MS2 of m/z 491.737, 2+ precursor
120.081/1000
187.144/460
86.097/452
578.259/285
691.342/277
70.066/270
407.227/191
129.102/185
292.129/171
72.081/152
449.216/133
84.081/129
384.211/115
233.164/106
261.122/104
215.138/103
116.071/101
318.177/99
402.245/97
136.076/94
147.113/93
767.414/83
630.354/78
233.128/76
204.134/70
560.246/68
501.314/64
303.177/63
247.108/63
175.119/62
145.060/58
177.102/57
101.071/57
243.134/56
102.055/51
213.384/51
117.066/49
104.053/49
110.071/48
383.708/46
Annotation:
147.113	y1
204.134	y2
318.177	y3
449.216	y4
578.259	y5
691.342	y6
145.060	b2
292.129	b3
129.102	y1-H2O
560.246	y5-H2O
117.066	a2
215.138	int. LE-CO
243.134	int. LE
84.081	Imm-K-NH3
86.097	Imm-L/I
102.055	Imm-E
104.053	Imm-M
120.081	Imm-F
Candidate sequences:
* SGFLEMNGK (prob. 0.99)
Modified residues: none
Calculated mass: 981.4590 Da
Observed mass: 981.459 Da

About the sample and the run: The sample analysed here came from Maribacter sp. MAR_2009_72. The sample was digested using trypsin. How were the spectra acquired? On Q Exactive HF, using HCD.